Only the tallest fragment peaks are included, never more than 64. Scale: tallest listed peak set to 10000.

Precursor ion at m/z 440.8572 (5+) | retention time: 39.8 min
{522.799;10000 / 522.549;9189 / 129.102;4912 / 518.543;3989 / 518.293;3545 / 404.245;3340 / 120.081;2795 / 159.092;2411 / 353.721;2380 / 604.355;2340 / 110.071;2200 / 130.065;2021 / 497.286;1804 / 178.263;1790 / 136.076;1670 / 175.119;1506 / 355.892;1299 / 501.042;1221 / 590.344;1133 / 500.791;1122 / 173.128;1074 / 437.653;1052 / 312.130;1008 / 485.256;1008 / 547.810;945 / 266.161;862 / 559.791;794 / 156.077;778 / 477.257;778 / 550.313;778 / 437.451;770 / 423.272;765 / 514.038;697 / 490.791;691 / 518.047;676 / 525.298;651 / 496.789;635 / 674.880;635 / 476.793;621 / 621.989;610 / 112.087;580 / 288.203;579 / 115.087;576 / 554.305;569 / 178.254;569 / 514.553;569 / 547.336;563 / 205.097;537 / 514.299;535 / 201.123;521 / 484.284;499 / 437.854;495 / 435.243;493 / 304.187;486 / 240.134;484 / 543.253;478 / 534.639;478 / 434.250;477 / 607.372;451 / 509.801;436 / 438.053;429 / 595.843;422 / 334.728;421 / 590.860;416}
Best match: LSKRNPRQINWTVLYRR
Assignment confidence: 99%
Modifications: none
Precursor mass error: -0.2 ppm
Explained intensity: 30%
Bond coverage: 10 of 16
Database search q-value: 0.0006
Observed mass: 2199.250 Da
Residues the ladder does not order: L1-S2, K3-N5, P6-R7, L14-R16
Assignments:
{522.799;10000 (none) / 522.549;9189 (none) / 129.102;4912 (none) / 518.543;3989 (none) / 518.293;3545 (none) / 404.245;3340 (y6^2) / 120.081;2795 (none) / 159.092;2411 (immonium W) / 353.721;2380 (y5^2) / 604.355;2340 (b10^2) / 110.071;2200 (none) / 130.065;2021 (none) / 497.286;1804 (y7^2) / 178.263;1790 (none) / 136.076;1670 (immonium Y) / 175.119;1506 (y1) / 355.892;1299 (none) / 501.042;1221 (none) / 590.344;1133 (y4-NH3) / 500.791;1122 (none) / 173.128;1074 (a2) / 437.653;1052 (parent-NH3^5 isotope) / 312.130;1008 (none) / 485.256;1008 (none) / 547.810;945 (none) / 266.161;862 (none) / 559.791;794 (none) / 156.077;778 (none) / 477.257;778 (y3-NH3) / 550.313;778 (none) / 437.451;770 (parent-NH3^5) / 423.272;765 (none) / 514.038;697 (none) / 490.791;691 (b8^2) / 518.047;676 (none) / 525.298;651 (none) / 496.789;635 (none) / 674.880;635 (y10^2) / 476.793;621 (none) / 621.989;610 (none) / 112.087;580 (immonium R-NH3) / 288.203;579 (none) / 115.087;576 (none) / 554.305;569 (y8^2) / 178.254;569 (none) / 514.553;569 (none) / 547.336;563 (b9^2) / 205.097;537 (none) / 514.299;535 (none) / 201.123;521 (b2) / 484.284;499 (none) / 437.854;495 (parent-NH3^5 2nd isotope) / 435.243;493 (none) / 304.187;486 (y4^2) / 240.134;484 (none) / 543.253;478 (none) / 534.639;478 (y12^3) / 434.250;477 (none) / 607.372;451 (y4) / 509.801;436 (none) / 438.053;429 (parent-NH3^5 3rd isotope) / 595.843;422 (b10-NH3^2) / 334.728;421 (none) / 590.860;416 (none)}

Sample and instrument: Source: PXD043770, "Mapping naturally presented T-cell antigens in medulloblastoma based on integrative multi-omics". Sampled organism(s): Homo sapiens. Conditions of this sample: material: brain tumor tissue; clinical group: medulloblastoma; extract: HLA class II immunoprecipitation (Tü39 and L243). Peptides analyzed as is, no protease digest. Instrument: Orbitrap Fusion Lumos, HCD.